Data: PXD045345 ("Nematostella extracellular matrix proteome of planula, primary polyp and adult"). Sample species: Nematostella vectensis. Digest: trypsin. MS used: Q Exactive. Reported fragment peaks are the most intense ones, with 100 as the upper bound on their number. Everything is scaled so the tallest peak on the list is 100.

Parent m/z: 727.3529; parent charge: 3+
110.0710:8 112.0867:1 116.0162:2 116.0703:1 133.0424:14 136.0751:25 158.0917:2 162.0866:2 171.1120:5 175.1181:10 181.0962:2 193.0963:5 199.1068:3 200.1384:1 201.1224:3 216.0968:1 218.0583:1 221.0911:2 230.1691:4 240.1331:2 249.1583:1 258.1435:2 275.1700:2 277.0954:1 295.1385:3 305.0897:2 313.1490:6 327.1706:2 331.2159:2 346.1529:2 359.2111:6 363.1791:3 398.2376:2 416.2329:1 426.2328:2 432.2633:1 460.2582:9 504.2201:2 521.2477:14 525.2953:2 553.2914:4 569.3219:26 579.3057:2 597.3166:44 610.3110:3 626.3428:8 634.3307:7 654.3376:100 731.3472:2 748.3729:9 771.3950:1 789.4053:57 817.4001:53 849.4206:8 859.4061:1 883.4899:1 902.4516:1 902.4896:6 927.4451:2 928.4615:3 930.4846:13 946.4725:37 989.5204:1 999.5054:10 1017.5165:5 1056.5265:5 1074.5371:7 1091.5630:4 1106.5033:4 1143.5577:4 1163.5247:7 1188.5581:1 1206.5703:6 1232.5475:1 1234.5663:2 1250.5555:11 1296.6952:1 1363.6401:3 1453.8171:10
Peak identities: 110.0710 (imm(H)), 112.0867 (imm(R-NH3)), 133.0424 (imm(C(cam))), 136.0751 (imm(Y)), 158.0917 (y1-NH3), 171.1120 (int LG), 175.1181 (y1), 181.0962 (int PT-H2O), 193.0963 (int GY-CO), 199.1068 (int PT), 201.1224 (int LS), 216.0968 (int TN), 218.0583 (int GC(+57.02)), 221.0911 (int GY), 230.1691 (whole tag), 240.1331 (int LSG-H2O), 258.1435 (int LSG), 295.1385 (int PTN-H2O), 305.0897 (int SGC(+57.02)), 313.1490 (int PTN), 331.2159 (a1), 346.1529 (y3-NH3), 359.2111 (b1), 363.1791 (y3), 426.2328 (int PTNL), 432.2633 (a2), 460.2582 (b2), 504.2201 (y5-NH3), 521.2477 (y5), 569.3219 (a3), 579.3057 (b3-H2O), 597.3166 (b3), 626.3428 (a4), 634.3307 (y6), 654.3376 (b4), 731.3472 (y7-NH3), 748.3729 (y7), 789.4053 (a5), 817.4001 (b5), 849.4206 (y8), 902.4896 (a6), 928.4615 (y9-H2O), 930.4846 (b6), 946.4725 (y9), 989.5204 (a7), 999.5054 (b7-H2O), 1017.5165 (b7), 1056.5265 (b8-H2O), 1074.5371 (b8), 1106.5033 (y10), 1163.5247 (y11), 1206.5703 (a9), 1232.5475 (y12-H2O), 1234.5663 (b9), 1250.5555 (y12), 1363.6401 (y13)
Proposed sequence: (+229.16)-ETHGYLSGC(+57.02)PTNLGTGMR, 99%
PTMs: a TMT 6/10/11-plex tag on the N-terminus and carbamidomethylation on C9
Calculated mass: 2179.0353 Da
Backbone bonds with an ion: 15 of 17
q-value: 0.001
Observed mass: 2179.037 Da